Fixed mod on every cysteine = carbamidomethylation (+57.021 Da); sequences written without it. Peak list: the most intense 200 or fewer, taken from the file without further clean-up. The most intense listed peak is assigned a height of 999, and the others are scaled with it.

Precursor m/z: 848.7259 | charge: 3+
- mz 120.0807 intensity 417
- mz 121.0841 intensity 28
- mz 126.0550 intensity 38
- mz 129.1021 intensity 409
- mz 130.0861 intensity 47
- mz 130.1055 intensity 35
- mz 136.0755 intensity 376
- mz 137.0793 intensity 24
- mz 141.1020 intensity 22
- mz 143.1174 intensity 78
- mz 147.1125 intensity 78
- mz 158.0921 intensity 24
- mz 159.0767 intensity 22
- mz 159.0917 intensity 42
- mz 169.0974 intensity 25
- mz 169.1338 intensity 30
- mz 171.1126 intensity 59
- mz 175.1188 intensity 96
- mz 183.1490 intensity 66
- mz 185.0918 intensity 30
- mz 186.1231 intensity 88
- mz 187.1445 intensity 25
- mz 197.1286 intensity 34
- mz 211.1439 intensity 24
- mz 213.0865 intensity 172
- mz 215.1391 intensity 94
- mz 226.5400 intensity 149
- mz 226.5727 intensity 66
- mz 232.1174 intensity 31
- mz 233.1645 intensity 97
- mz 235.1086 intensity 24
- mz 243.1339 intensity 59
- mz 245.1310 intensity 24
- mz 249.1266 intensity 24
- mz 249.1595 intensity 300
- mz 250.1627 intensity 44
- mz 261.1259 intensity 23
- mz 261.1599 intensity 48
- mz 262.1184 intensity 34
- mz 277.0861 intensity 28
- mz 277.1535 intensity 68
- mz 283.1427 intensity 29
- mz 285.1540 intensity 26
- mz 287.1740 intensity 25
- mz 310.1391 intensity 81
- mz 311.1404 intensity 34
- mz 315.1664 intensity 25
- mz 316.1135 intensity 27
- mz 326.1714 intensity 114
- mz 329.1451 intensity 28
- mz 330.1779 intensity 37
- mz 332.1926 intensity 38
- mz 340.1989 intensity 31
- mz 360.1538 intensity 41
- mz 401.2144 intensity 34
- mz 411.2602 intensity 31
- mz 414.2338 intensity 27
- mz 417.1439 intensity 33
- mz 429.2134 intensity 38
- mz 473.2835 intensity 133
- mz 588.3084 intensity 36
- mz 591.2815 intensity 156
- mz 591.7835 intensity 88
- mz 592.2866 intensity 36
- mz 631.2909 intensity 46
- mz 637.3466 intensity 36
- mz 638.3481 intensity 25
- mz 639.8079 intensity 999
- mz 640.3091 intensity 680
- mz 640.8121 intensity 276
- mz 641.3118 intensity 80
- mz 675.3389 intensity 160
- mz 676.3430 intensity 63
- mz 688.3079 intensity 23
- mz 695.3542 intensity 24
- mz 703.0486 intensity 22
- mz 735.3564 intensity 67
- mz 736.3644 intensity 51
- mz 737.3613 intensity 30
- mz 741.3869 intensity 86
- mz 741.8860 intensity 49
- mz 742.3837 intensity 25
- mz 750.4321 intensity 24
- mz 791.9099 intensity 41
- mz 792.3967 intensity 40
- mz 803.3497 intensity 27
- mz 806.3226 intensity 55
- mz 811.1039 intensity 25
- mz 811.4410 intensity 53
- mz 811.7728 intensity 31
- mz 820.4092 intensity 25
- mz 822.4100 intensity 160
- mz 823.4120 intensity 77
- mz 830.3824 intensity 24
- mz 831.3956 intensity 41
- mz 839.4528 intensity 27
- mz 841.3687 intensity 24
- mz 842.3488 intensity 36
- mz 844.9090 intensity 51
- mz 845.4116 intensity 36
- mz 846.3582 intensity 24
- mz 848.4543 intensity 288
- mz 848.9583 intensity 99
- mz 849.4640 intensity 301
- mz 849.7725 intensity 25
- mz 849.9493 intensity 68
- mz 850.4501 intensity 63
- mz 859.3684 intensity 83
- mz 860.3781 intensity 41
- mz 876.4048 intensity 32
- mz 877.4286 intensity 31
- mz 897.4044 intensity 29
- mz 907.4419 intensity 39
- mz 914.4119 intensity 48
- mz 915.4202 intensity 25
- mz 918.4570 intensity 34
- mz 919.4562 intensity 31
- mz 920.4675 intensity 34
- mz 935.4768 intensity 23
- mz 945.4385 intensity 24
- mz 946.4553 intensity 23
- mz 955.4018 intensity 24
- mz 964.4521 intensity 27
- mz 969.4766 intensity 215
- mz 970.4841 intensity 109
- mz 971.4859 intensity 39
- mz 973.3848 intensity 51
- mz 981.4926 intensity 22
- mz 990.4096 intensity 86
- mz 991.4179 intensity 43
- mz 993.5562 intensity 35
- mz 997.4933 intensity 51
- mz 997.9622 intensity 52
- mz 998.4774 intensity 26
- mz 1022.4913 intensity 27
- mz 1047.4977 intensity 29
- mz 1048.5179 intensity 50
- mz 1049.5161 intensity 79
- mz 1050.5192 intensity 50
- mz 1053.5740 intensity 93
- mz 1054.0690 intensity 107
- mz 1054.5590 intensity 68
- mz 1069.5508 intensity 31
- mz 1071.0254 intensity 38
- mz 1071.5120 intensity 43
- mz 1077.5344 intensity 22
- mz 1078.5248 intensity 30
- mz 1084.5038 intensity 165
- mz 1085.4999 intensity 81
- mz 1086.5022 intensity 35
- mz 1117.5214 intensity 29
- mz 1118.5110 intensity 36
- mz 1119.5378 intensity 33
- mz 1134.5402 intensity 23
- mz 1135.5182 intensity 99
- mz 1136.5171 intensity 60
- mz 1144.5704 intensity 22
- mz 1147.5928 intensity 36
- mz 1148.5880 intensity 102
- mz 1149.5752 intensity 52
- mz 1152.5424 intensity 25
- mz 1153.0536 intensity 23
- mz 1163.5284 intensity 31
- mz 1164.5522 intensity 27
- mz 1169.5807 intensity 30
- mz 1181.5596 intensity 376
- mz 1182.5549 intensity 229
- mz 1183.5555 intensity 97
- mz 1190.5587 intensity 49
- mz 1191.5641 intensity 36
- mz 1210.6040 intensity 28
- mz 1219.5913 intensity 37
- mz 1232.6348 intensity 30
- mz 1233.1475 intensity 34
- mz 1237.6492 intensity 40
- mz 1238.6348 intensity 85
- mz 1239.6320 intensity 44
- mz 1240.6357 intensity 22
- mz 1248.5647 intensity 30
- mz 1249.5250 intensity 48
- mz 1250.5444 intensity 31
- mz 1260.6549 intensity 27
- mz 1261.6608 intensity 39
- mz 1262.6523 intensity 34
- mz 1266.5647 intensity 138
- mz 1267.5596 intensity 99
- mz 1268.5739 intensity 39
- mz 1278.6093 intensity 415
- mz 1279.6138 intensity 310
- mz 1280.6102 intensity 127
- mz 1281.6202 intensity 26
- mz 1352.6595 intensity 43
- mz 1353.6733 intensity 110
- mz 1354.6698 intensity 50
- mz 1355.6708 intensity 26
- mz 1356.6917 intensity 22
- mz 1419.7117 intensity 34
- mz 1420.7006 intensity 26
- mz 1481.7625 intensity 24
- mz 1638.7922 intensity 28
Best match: YIGSGKWDGNGMPPDFFSDINAR [firm]
Modified residues: none
Formula: C114H162N30O35S
Precursor error: +0.8 ppm
Cleavages seen: 13 of 22
Species: Fervidobacterium pennivorans
Neutral mass: 2543.156 Da
Matched peaks: 120.08 Imm-F, 121.08 Imm-F isotope, 136.08 Imm-Y, 137.08 Imm-Y isotope, 143.12 int(IG-CO), 158.09 y(1)-NH3+, 159.09 Imm-W, 171.11 int(IG), 175.12 y(1)+, 185.09 int(PD-CO), 186.12 int(GK), 213.09 int(PD), 235.11 int(FS), 249.16 a(2)+, 250.16 a(2)+ isotope, 277.15 b(2)+, 310.14 int(PPD), 311.14 int(PPD) isotope, 315.17 int(IGSG), 330.18 int(GSGK), 360.15 int(PDF), 473.28 y(4)+, 588.31 y(5)+, 591.28 y(10)++, 591.78 y(10)++ isotope, 592.29 y(10)++ 2nd isotope, 631.29 y(11)-NH3++, 639.81 y(11)++, 640.31 y(11)++ isotope, 640.81 y(11)++ 2nd isotope, 641.31 y(11)++ 3rd isotope, 675.34 y(6)+, 676.34 y(6)+ isotope, 792.40 b(7)+, 822.41 y(7)+, 823.41 y(7)+ isotope, 964.45 b(9)+, 969.48 y(8)+, 970.48 y(8)+ isotope, 971.49 y(8)+ 2nd isotope, 1084.50 y(9)+, 1085.50 y(9)+ isotope, 1086.50 y(9)+ 2nd isotope, 1135.52 b(11)+, 1136.52 b(11)+ isotope, 1181.56 y(10)+, 1182.55 y(10)+ isotope, 1183.56 y(10)+ 2nd isotope, 1249.53 b(12)-NH3+, 1266.56 b(12)+, 1267.56 b(12)+ isotope, 1268.57 b(12)+ 2nd isotope, 1278.61 y(11)+, 1279.61 y(11)+ isotope, 1280.61 y(11)+ 2nd isotope, 1281.62 y(11)+ 3rd isotope

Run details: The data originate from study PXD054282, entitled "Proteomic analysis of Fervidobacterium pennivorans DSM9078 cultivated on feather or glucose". The sample is from Fervidobacterium pennivorans DSM 9078. Recorded for this sample: strain: DSM 9078; genome: CP003260. Enzyme used for proteolysis: trypsin. Acquisition instrument: Orbitrap Exploris 480.